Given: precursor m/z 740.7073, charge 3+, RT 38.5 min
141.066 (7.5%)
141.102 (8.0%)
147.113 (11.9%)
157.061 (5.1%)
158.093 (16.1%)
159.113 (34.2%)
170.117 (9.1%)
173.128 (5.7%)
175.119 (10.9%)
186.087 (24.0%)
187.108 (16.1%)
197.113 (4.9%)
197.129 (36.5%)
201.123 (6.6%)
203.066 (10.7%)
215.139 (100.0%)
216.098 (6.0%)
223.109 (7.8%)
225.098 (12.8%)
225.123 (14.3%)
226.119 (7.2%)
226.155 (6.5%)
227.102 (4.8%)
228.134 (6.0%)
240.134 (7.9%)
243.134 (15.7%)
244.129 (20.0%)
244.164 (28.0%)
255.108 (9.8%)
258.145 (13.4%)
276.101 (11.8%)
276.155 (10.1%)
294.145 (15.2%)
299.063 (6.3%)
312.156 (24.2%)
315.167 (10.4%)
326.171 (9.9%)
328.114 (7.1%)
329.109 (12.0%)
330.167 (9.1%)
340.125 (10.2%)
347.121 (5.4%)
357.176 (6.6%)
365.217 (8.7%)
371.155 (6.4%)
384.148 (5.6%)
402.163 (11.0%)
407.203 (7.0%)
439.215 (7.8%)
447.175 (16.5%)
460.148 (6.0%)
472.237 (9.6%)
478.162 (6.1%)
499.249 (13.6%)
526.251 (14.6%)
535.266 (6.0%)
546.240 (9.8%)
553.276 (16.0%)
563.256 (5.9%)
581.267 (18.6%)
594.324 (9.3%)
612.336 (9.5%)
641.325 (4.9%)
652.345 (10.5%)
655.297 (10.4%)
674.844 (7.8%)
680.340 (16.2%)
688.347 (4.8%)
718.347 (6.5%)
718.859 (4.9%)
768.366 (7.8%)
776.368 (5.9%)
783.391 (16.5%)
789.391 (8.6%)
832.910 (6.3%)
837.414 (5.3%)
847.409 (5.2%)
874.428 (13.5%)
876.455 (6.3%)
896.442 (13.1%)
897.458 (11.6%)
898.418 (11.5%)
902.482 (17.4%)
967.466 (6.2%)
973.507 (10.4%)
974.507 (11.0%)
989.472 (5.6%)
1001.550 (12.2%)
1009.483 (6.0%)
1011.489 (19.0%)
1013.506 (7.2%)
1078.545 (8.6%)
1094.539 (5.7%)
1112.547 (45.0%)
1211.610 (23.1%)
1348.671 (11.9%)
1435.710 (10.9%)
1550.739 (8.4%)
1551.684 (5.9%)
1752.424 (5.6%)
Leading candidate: EISVGAIDSHVTLDKESYEK (prob. 99%)
Theoretical neutral mass: 2219.0958 Da; Precursor mass error: +1.9 ppm; Matched intensity: 41%; Source protein: Cruciform DNA-recognizing protein 1 (MMYC01_205789, A0A175W4E6); Location: 206-225; Residues the ladder does not order: E1-I2, G5-I7
Ions assigned: a2 (215.139), y9 (1112.547), b3-H2O (312.156), y10 (1211.610), SVG internal (244.129), y8 (1011.489), y6 (783.391), b2 (243.134), y4 (526.251), b2-H2O (225.123), y2-H2O (258.145), y16++ (896.442), y1 (147.113), y11 (1348.671), y7 (898.418), y12 (1435.710), SVGA internal (315.167), y5 (655.297), DSH internal (340.125), y2 (276.155), b3 (330.167), y13 (1550.739), y11++ (674.844), y3 (439.215), SVG-H2O internal (226.119), GAID internal (357.176), y12++ (718.347), VGA internal (228.134), b10 (1009.483), y9-H2O (1094.539), y18++ (989.472)

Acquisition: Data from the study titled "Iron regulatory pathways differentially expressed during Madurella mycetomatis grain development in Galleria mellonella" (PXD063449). The analysed material came from Madurella mycetomatis. Sample details: strain: MM55; material: mycelia; treatment: iron limitation; time: 7 days; medium: iron-deplete yeast nitrogen base with glucose and glutamine, pH 6.5; extract: SDS lysate, FASP tryptic digest. Protease: trypsin. The fragmentation method was HCD, and the measurements were made on Q Exactive.